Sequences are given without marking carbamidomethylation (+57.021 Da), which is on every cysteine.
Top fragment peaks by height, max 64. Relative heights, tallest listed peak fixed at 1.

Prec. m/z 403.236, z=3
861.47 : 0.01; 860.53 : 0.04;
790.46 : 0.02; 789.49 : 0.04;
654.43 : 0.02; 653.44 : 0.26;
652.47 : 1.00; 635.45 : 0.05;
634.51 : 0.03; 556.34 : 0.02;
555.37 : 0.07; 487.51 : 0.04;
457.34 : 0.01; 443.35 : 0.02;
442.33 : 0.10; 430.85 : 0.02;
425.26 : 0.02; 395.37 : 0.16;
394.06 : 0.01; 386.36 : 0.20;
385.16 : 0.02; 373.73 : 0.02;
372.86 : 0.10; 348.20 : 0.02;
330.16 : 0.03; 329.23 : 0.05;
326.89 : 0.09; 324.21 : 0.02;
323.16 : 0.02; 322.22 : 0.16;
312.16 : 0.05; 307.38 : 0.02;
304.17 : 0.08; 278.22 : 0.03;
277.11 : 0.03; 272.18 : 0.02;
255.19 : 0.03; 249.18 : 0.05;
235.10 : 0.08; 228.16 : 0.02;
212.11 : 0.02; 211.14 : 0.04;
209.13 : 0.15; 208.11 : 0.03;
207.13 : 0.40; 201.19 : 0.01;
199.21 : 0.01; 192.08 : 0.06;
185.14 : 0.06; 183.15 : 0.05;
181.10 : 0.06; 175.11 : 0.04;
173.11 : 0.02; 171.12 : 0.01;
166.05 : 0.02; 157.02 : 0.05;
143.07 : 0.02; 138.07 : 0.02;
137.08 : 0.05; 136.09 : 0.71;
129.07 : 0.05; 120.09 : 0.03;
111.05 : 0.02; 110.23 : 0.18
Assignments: 110.23 = imm. H; 136.09 = imm. Y; 175.11 = y1; 207.13 = a2; 235.10 = b2; 255.19 = y2-NH3; 278.22 = y5++; 312.16 = y3-NH3; 326.89 = y6++; 329.23 = y3; 386.36 = y7-H2O++; 395.37 = y7++; 425.26 = y4-NH3; 430.85 = y8++; 442.33 = y4; 443.35 = y4 isotope; 487.51 = y9++; 555.37 = y5; 652.47 = y6; 789.49 = y7; 790.46 = y7 isotope; 860.53 = y8; 861.47 = y8 isotope
Peptide matches:
  AYLAHPLLGPR (prob. 0.99)
Modifications: none; Molecular formula: C57H90N16O13; Monoisotopic mass: 1206.6873 Da; Cleavages seen: 8 of 10; Measured neutral mass: 1206.686 Da

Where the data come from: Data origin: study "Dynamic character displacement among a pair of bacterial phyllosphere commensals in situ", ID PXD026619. The study's record names Rhizobium sp. Leaf68 and Sphingomonas sp. Leaf257. The sample was digested using trypsin. The spectra come from Orbitrap Fusion, and fragmentation was by HCD. Fragment tolerance: 0.5 m/z.